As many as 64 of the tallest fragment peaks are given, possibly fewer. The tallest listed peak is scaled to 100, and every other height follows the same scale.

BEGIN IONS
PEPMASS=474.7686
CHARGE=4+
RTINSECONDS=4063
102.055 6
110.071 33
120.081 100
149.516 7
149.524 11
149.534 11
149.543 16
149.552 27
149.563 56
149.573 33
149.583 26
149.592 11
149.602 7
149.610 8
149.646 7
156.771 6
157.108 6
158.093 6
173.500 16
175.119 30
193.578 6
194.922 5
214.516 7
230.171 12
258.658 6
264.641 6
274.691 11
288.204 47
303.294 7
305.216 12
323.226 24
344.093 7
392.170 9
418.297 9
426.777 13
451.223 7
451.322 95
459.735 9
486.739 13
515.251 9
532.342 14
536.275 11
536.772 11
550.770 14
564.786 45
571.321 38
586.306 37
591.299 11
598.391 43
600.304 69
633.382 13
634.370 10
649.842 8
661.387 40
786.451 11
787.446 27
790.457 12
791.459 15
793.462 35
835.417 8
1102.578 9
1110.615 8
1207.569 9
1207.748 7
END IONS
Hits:
1. [+304.2071]-VGAHGSEEGAVFK[+304.2071] (confidence 98%)
Modifications: a TMTpro tag on the N-terminus and a TMTpro tag on K13
Calculated mass: 1895.0398 Da
Error: +2.9 ppm
Matched intensity: 36%
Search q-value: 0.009
Taxon: Mus musculus
Stretches of unproven order: V1-A3, H4-E8
Fragment assignments: 451.322 is y1 +K[+304.2071] | 598.391 is y2 +F | 532.342 is b3 +[+304.2071]-VGA | 536.275 is b8²⁺ | 564.786 is b9²⁺ +G | 600.304 is b10²⁺ +A | 649.842 is b11²⁺ +V | 591.299 is b10-H2O²⁺ | 102.055 is imm(E) | 110.071 is imm(H) | 120.081 is imm(F) | 305.216 is tag ion

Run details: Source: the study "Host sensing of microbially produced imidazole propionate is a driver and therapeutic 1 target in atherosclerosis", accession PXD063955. Sample source (organism): Mus musculus. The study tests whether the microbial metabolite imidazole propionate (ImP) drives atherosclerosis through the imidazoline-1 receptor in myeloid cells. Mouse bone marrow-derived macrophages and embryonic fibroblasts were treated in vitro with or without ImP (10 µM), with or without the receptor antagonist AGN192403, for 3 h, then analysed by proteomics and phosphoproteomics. The peptides result from digestion with trypsin. Fragmentation by HCD; spectra measured on Orbitrap Fusion.